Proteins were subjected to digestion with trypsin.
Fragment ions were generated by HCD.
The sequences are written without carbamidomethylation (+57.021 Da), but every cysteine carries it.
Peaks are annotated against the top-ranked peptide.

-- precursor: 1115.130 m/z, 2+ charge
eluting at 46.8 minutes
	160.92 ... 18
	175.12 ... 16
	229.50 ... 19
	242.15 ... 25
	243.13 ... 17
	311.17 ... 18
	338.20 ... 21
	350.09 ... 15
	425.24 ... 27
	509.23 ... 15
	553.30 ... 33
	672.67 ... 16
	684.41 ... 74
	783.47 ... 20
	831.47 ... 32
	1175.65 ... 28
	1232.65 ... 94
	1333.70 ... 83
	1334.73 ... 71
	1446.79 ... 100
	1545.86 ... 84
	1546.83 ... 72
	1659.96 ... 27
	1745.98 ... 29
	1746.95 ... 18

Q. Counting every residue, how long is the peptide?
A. 21 residues long.

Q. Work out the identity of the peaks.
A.
ion	m/z
y1	175.12
y7	831.47
y11	1175.65
y12	1232.65
y13	1333.70
y14	1446.79
y17	1745.98
b2	243.13
b6	684.41
b7	783.47
b15	1545.86
b3-H2O	338.20
b5-H2O	553.30
int(LQ)	242.15

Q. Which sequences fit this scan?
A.
1. ELLQSIVITGGSSLFPGLIER	0.99